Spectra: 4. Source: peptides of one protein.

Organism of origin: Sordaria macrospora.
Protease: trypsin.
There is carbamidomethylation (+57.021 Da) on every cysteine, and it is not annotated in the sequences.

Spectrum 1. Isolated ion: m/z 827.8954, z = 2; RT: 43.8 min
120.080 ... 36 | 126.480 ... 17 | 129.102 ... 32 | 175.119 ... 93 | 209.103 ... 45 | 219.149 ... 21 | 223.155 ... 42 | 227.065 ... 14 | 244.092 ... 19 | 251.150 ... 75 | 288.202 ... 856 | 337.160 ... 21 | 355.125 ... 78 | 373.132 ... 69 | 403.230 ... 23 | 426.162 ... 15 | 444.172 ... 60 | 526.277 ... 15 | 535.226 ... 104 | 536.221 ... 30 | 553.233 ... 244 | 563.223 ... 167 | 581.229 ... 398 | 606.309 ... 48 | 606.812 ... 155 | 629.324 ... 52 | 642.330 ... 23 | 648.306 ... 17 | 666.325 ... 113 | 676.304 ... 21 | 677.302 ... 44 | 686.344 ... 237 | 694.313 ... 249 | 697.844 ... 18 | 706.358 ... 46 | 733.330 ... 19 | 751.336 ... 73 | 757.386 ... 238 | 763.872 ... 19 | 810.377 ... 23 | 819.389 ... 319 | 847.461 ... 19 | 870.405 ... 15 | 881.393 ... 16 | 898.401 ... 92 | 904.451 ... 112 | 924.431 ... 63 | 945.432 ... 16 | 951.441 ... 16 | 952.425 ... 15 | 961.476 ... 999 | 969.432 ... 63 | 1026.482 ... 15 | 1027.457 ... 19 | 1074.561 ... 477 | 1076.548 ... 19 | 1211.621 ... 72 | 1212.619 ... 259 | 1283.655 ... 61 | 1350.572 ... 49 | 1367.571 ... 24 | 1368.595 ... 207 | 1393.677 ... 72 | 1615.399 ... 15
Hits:
1. EDQAHLGFAGPEDLR: confident
Explained peaks:
120.080 Imm-F
175.119 y1+
209.103 int. AH
223.155 int. HL-CO
227.065 b2-H2O+
244.092 int. DQ
251.150 int. HL
288.202 y2+
337.160 int. QAH
355.125 b3-H2O+
373.132 b3+
403.230 y3+
426.162 b4-H2O+
444.172 b4+
553.233 a5+
563.223 b5-H2O+
581.229 b5+
606.309 y11++
629.324 y5+
676.304 b6-H2O+
686.344 y6+
694.313 b6+
733.330 b7-H2O+
751.336 b7+
757.386 y7+
819.389 prec-NH3++
870.405 a8+
898.401 b8+
904.451 y8+
951.441 b9-H2O+
952.425 b9-NH3+
961.476 y9+
969.432 b9+
1074.561 y10+
1211.621 y11+
1350.572 b13-NH3+
1367.571 b13+
1393.677 y13-NH3+

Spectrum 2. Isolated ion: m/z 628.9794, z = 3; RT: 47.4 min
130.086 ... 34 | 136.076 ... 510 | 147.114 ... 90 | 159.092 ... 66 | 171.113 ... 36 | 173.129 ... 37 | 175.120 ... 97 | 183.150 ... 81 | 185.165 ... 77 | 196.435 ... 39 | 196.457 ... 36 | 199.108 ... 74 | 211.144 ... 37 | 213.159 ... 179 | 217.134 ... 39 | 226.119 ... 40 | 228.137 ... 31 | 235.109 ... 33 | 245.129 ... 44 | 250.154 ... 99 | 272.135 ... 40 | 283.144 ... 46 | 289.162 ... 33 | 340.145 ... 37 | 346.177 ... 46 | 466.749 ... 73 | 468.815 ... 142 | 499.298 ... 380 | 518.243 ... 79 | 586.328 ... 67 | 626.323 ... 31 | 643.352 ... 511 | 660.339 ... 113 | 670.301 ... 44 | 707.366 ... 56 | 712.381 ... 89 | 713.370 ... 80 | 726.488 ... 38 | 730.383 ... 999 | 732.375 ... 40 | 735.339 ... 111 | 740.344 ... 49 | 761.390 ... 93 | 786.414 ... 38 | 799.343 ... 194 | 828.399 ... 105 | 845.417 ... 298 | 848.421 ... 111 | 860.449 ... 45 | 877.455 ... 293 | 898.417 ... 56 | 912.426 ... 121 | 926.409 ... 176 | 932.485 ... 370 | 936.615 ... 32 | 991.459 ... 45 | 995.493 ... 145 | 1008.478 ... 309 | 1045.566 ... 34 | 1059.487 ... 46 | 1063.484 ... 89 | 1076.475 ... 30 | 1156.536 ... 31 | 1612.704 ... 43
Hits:
1. KFGPETANYFSGSPLNR: confident
Explained peaks:
136.076 Imm-Y
175.120 y1+
183.150 int. PL-CO
211.144 int. PL
228.137 int. LN
235.109 int. FS
250.154 y4++
272.135 y2-NH3+
289.162 y2+
499.298 y4+
586.328 y5+
626.323 y6-NH3+
643.352 y6+
660.339 b6+
712.381 y7-H2O+
713.370 b7-H2O+
730.383 y7+
828.399 b8-NH3+
845.417 b8+
877.455 y8+
991.459 b9-NH3+
1008.478 b9+

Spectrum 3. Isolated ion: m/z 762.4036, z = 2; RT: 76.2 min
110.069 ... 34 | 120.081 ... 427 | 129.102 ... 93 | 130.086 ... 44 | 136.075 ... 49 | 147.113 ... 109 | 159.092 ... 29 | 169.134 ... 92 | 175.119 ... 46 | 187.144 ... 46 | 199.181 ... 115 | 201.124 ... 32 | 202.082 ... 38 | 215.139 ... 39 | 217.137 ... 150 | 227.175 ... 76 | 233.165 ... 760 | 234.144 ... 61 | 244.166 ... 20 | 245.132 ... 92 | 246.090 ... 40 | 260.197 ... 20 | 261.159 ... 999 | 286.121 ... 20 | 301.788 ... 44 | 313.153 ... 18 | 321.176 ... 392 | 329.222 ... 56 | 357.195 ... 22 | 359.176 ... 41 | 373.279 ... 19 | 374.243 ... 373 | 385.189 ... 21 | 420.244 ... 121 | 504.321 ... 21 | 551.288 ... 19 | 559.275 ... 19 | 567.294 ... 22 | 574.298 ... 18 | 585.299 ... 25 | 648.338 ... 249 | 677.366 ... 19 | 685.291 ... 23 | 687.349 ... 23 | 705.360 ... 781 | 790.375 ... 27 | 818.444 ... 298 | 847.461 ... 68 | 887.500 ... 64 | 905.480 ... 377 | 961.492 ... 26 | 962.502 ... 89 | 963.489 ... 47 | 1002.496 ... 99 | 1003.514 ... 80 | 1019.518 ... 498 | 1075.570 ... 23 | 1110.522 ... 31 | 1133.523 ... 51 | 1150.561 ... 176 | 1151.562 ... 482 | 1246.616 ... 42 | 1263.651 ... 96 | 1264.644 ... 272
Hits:
1. FLLMNSLGPMVSSK: confident
Explained peaks:
120.081 Imm-F
129.102 y1-H2O+
130.086 y1-NH3+
147.113 y1+
199.181 int. LL-CO
201.124 int. SL
202.082 int. NS
217.137 int. LM-CO
227.175 int. LL
233.165 a2+
234.144 y2+
245.132 int. LM
246.090 int. MN
261.159 b2+
286.121 int. GPM
321.176 y3+
359.176 int. LMN
374.243 b3+
385.189 int. GPMV
420.244 y4+
551.288 y5+
648.338 y6+
687.349 y7-H2O+
705.360 y7+
818.444 y8+
905.480 y9+
1002.496 y10-NH3+
1019.518 y10+
1133.523 y11-NH3+
1150.561 y11+
1246.616 y12-NH3+
1263.651 y12+

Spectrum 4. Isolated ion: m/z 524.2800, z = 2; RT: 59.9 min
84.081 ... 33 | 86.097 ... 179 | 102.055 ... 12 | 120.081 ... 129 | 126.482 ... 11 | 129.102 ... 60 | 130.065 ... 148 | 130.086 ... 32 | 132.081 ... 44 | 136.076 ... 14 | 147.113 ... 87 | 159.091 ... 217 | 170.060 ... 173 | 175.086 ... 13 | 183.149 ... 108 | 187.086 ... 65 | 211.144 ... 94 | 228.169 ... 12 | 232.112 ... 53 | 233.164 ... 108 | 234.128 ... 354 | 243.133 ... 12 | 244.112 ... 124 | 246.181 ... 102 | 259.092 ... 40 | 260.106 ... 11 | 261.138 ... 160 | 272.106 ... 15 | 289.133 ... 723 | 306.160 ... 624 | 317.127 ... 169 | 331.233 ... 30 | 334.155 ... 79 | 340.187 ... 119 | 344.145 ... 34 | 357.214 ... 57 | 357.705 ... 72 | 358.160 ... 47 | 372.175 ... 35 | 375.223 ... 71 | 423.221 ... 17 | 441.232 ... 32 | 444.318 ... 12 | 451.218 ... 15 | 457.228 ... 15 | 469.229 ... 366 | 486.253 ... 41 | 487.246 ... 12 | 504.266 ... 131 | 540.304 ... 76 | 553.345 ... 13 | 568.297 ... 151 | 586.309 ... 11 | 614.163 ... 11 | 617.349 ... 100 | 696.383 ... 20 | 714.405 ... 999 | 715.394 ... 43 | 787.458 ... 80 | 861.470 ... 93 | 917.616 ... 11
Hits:
1. WFPLEEVK: confident
Explained peaks:
84.081 Imm-K-NH3
86.097 Imm-L/I
102.055 Imm-E
120.081 Imm-F
129.102 y1-H2O+
130.086 y1-NH3+
147.113 y1+
159.091 Imm-W
183.149 int. PL-CO
211.144 int. PL
228.169 y2-H2O+
243.133 int. LE
246.181 y2+
259.092 int. EE
306.160 a2+
334.155 b2+
340.187 int. PLE
357.214 y3-H2O+
357.705 y6++
358.160 int. EEV
372.175 int. LEE
375.223 y3+
469.229 int. PLEE
486.253 y4-H2O+
504.266 y4+
568.297 int. PLEEV
617.349 y5+
714.405 y6+
861.470 y7+

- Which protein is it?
  NAD(+) diphosphatase (SMACR_06704, A0A8S8ZWD5).

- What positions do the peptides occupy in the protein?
  KFGPETANYFSGSPLNR (32-48), FLLMNSLGPMVSSK (70-83), EDQAHLGFAGPEDLR (84-98), WFPLEEVK (393-400).

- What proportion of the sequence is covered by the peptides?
  54 of the 449 residues, or 12%.